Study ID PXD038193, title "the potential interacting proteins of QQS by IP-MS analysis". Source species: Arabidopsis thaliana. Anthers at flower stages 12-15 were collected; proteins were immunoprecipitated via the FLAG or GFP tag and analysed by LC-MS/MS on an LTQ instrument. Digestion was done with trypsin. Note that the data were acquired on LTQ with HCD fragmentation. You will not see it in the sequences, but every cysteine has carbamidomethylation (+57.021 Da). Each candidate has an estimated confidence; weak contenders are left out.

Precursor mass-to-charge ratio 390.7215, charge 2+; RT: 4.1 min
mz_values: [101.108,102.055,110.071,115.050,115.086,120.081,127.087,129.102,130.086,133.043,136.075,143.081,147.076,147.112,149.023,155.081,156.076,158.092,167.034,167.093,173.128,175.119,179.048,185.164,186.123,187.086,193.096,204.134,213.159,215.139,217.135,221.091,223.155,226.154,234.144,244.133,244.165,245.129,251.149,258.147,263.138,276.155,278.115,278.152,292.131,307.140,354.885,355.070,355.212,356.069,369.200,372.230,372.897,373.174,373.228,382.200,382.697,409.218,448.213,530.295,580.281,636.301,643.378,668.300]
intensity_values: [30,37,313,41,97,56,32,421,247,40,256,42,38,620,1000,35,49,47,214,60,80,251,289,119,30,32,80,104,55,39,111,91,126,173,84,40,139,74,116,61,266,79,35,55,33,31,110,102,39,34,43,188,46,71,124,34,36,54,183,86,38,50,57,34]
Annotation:
m/z 147.112: y1
m/z 204.134: y2
m/z 530.295: y6
m/z 643.378: y7
m/z 251.149: b2
m/z 409.218: b4
m/z 129.102: y1-H2O
m/z 130.086: y1-NH3
m/z 186.123: y2-H2O
m/z 258.147: y3-NH3
m/z 223.155: a2
m/z 101.108: K immonium
m/z 110.071: H immonium
Top candidate: HLASPAGK (prob. 99%)
Monoisotopic mass: 779.4290 Da
Cleavages seen: 5 of 7
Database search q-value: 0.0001